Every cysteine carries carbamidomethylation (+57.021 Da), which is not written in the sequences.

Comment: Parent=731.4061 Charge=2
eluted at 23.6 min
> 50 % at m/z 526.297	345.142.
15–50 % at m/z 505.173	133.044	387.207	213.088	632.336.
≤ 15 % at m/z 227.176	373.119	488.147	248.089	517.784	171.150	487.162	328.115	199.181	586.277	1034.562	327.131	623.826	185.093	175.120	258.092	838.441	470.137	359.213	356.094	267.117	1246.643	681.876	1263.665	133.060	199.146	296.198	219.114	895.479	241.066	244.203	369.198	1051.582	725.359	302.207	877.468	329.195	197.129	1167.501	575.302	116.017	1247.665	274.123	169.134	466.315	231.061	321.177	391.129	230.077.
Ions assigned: 133.04 (Imm-C(cam)), 171.15 (a2), 175.12 (y1), 199.15 (b2), 296.20 (b3), 329.20 (y3), 466.32 (int. PVLR), 517.78 (y9-NH3++), 526.30 (y9++), 575.30 (y10-NH3++), 586.28 (y5), 623.83 (y11-NH3++), 632.34 (y11++), 681.88 (y12++), 725.36 (y6-NH3), 838.44 (y7-NH3), 1034.56 (y9-NH3), 1051.58 (y9), 1246.64 (y11-NH3), 1263.67 (y11)
Hits:
* VVPDPVLRPCPGR | high, 99%
Mods: only the fixed ones
Precursor mass error: +3.7 ppm
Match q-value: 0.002
Cleavage: one end was not made by the enzyme
Residues the ladder does not order: P5-R8, P9-C10, P11-G12

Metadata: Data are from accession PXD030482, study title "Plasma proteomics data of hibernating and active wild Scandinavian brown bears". The sample derives from Ursus arctos arctos. Recorded for this sample: material: blood plasma (EDTA); extract: 50K MWCO filter permeate. Cleaved with trypsin. Measured on Q Exactive HF (HCD).